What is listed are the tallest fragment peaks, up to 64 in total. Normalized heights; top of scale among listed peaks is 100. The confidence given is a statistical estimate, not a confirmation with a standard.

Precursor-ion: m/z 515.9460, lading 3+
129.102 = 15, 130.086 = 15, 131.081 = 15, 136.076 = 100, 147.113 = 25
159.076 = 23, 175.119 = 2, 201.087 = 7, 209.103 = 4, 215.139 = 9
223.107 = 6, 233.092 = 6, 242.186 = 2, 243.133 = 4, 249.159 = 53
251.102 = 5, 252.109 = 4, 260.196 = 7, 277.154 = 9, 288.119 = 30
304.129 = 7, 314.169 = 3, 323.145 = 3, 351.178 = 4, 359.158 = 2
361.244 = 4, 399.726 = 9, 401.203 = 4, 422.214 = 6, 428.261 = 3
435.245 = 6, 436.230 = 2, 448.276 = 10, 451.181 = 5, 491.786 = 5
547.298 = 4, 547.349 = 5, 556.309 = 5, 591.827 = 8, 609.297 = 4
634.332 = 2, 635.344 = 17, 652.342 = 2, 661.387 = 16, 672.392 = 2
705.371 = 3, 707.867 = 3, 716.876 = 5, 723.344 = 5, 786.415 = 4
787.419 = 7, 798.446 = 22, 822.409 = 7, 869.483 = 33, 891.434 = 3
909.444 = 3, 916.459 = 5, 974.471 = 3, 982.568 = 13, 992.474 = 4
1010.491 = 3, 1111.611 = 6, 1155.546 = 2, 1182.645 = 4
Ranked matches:
  IYSAEIAHNVSTLK: 0.99
PTMs: none
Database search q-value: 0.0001
From protein: Ribosomal protein L32e (AXG93_4875s1540, A0A176WNJ9)
Residues: 92-105
Species: Marchantia polymorpha
Residues the ladder does not order: none
Peak identities: 136.076 imm. Y, 249.159 a2, 869.483 y8, 288.119 int(SAE), 147.113 y1, 159.076 int(SA), 798.446 y7, 635.344 y12(2+), 661.387 y6, 130.086 y1-NH3, 129.102 y1-H2O, 131.081 int(SA-CO), 982.568 y9, 448.276 y4, 215.139 int(TL), 277.154 b2, 399.726 y7(2+), 591.827 y11(2+), 260.196 y2, 201.087 int(AE), 223.107 int(YS-CO), 435.245 y8(2+), 1111.611 y10, 233.092 int(YS-H2O), 422.214 int(AHNV), 451.181 int(YSAE), 491.786 y9(2+), 716.876 y13(2+), 251.102 int(YS), 547.349 y5, 556.309 y10(2+), 209.103 int(AH), 243.133 int(EI), 361.244 y3, 401.203 int(SAEI), 547.298 y10-H2O(2+), 252.109 int(HN), 351.178 int(HNV), 1182.645 y11, 323.145 int(AHN), 314.169 int(AEI), 707.867 y13-H2O(2+), 436.230 int(IAHN), 242.186 y2-H2O

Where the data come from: Taxonomy: Marchantia polymorpha. Enzyme used for proteolysis: trypsin. Fragmentation: HCD; instrument: Orbitrap Exploris 480.